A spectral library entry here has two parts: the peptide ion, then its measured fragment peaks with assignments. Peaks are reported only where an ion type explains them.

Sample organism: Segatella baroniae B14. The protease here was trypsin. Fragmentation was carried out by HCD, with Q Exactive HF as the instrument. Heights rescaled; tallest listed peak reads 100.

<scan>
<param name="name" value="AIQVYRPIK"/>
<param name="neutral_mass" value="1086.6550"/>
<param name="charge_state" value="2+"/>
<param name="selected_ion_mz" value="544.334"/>
<mz>84.04 86.10 101.07 129.10 147.11 157.13 185.13 313.19 443.76 452.28 676.42 775.48 886.51</mz>
<h>3.0 60.6 5.8 33.1 3.6 100.0 44.2 5.8 9.0 2.9 3.3 8.7 2.5</h>
<annotation>"imm. Q-NH3" "imm. L/I" "imm. Q" "y1-H2O" "y1" "a2" "b2" "b3" "y7-NH3++" "y7++" "y5" "y6" "y7-NH3"</annotation>
</scan>
ID confidence: secure, 98%

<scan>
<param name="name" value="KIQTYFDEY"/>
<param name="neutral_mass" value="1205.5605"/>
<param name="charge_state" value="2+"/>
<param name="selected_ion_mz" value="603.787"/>
<mz>84.04 84.08 86.10 102.06 120.08 136.08 182.08 212.10 217.08 230.11 237.12 245.08 247.11 263.10 265.12 293.11 352.23 370.24 392.14 393.18 426.16 453.28 471.29 527.21 616.34 634.36 781.43 896.45 1025.49</mz>
<h>18.9 44.3 14.2 24.0 40.2 100.0 90.7 6.6 14.0 7.1 10.2 24.1 21.2 16.7 11.3 38.9 11.6 15.1 10.3 6.9 7.5 7.4 7.6 6.5 9.4 17.3 8.9 26.2 7.3</h>
<annotation>"imm. E-H2O" "imm. K-NH3" "imm. L/I" "imm. E" "imm. F" "imm. Y" "y1" "internal QT-H2O" "internal DE-CO" "internal QT" "internal TY-CO" "internal DE" "internal TY-H2O" "internal FD" "internal TY" "y2-H2O" "b3-H2O" "b3" "internal FDE" "internal QTY" "internal YFD" "b4-H2O" "b4" "internal TYFD" "b5-H2O" "b5" "b6" "b7" "b8"</annotation>
</scan>
ID confidence: secure, 99%